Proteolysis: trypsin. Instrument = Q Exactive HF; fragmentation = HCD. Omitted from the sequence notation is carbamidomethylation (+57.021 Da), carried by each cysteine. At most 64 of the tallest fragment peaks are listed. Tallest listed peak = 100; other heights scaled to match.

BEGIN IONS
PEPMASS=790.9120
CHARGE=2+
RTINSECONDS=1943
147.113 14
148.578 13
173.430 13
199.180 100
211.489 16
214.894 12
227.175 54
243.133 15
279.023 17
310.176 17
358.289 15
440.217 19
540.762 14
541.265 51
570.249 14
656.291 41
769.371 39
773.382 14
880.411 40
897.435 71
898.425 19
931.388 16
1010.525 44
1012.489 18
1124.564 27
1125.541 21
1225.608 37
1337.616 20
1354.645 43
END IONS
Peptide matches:
1. LLETNIQLDGSSYK (99%)
Elemental formula: C69H113N17O25 | Precursor mass error: +0.1 ppm | Intensity explained: 76% | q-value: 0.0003 | Neutral mass: 1579.809 Da
Peak identities: 199.180 = a2, 897.435 = y8, 227.175 = b2, 541.265 = y5, 1010.525 = y9, 1354.645 = y12, 656.291 = y6, 880.411 = y8-NH3, 769.371 = y7, 1225.608 = y11, 1124.564 = y10, 1337.616 = y12-NH3, 440.217 = y8-H2O(2+), 310.176 = y2, 243.133 = LE internal, 147.113 = y1